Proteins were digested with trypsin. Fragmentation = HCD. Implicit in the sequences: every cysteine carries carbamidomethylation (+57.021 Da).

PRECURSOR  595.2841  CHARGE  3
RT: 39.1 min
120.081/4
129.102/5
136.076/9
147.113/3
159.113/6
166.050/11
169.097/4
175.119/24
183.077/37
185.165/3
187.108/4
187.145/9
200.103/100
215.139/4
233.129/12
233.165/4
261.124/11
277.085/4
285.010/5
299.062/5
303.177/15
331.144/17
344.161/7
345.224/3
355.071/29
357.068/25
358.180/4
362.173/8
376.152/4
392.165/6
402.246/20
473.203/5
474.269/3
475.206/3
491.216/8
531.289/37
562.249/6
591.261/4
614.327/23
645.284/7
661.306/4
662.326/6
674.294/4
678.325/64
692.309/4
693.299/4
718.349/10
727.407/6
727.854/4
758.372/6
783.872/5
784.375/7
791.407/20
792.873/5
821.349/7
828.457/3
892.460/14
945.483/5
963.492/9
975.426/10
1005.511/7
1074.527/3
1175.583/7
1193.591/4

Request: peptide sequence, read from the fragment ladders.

Precursor neutral mass is 1782.830 Da (m/z 595.2841, charge state 3+).

y series | from C-terminus | start H2O + H+ (19.018):
y1 175.119: +156.101 = R
y2 303.177: +128.058 = Q
y3 402.246: +99.069 = V
y4 531.289: +129.043 = E
y5 678.325: +147.036 = M(+15.99)
y6 791.407: +113.082 = L/I
y7 892.460: +101.053 = T
y8 963.492: +71.032 = A
y10 1193.591: +230.099 = a gap that fits E + T, or M + V (order open)
Gap between the last y ion and the whole peptide (MH+): 590.25 = an unread stretch

b ladder (N-terminus first), start = proton (1.007):
b2 200.103: +199.096 = a gap that fits A + Q (order open)
b3 331.144: +131.041 = M
b5 591.261: +260.117 = a gap that fits L/I + M(+15.99), or P + Y (order open)
b6 692.309: +101.048 = T
b7 821.349: +129.040 = E

The steps fix [199.096 Da]M[260.117 Da]TEATLM[Oxidation]EVQR, where a mass stands for residues that they leave open. L = Leu or Ile.

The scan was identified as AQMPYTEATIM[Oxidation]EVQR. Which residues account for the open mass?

Gap 199.096 -> AQ (199.096)
Gap 260.117 -> PY (260.116)
The peptide's calculated mass is 1782.828 Da.

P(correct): 99%
Peaks accounted for: 175.119 [y1]; 303.177 [y2]; 402.246 [y3]; 531.289 [y4]; 678.325 [y5]; 791.407 [y6]; 892.460 [y7]; 963.492 [y8]; 1193.591 [y10]; 792.873 [y13²⁺]; 200.103 [b2]; 331.144 [b3]; 591.261 [b5]; 692.309 [b6]; 821.349 [b7]; 614.327 [y5-CH4SO]; 661.306 [y5-NH3]; 727.407 [y6-CH4SO]; 828.457 [y7-CH4SO]; 945.483 [y8-H2O]; 1074.527 [y9-H2O]; 1175.583 [y10-H2O]; 718.349 [y12-H2O²⁺]; 783.872 [y13-H2O²⁺]; 183.077 [b2-NH3]; 674.294 [b6-H2O]; 975.426 [b9-H2O]; 187.145 [int TI-CO]; 215.139 [int TI]; 233.129 [int PY-CO]; 261.124 [int PY]; 277.085 [int M[Oxidation]E]; 344.161 [int PYT-H2O]; 362.173 [int PYT]; 376.152 [int M[Oxidation]EV]; 392.165 [int MPY]; 491.216 [int PYTE]; 562.249 [int PYTEA]; 136.076 [immonium Y]; 784.375 [y13-H2O²⁺+i]